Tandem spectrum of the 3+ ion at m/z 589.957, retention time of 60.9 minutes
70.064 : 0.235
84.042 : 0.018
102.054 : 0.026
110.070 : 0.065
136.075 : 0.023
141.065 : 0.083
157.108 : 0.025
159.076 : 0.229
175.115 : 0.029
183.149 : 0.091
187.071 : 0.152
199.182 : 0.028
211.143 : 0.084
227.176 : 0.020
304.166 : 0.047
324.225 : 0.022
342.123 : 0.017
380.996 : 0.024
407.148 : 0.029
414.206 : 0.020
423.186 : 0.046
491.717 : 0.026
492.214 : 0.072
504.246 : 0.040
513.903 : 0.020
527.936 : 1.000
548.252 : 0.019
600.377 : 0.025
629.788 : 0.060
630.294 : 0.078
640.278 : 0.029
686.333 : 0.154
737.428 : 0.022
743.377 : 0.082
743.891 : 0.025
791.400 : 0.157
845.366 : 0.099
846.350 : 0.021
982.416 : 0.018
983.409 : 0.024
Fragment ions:
y2	304.166
y4	504.246
y7	845.366
y7^2	423.186
y8	982.416
y8^2	491.717
y9^2	548.252
y10^2	629.788
y11^2	686.333
y13^2	791.400
y13^3	527.936
b2	187.071
y1-18	157.108
a2	159.076
int PL-28	183.149
int LL-28	199.182
int PL	211.143
int LL	227.176
int PLLYL	600.377
imm. P	70.064
imm. E	102.054
imm. H	110.070
imm. Y	136.075
y10^2 isotope	630.294
Assignment: GEPLLYLHPEDAEER 0.99
Modified residues: none; Molecular formula: C78H118N20O27; Share of listed intensity explained: 84%; Bonds covered: 8 of 14; Protein's organism: Haloferax mediterranei; Residues the ladder does not order: G1-E2, P3-L4, P9-D11, A12-E13, E14-R15

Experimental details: The sample originates from Haloferax mediterranei ATCC 33500. Sample conditions: strain: R-4 (ATCC 33500); material: membrane fraction (detergent micelles); genotype: wild type; treatment: anaerobic with 50 mM nitrate (denitrifying); time: 6 days anaerobic incubation; medium: 20% salt water with 0.5% yeast extract; extract: Triton X-100 solubilised membrane proteins; method: reversed-phase peptide LC, positive ESI QTOF, Auto MS/MS. Proteins were cut into peptides with trypsin. Fragmentation | CID.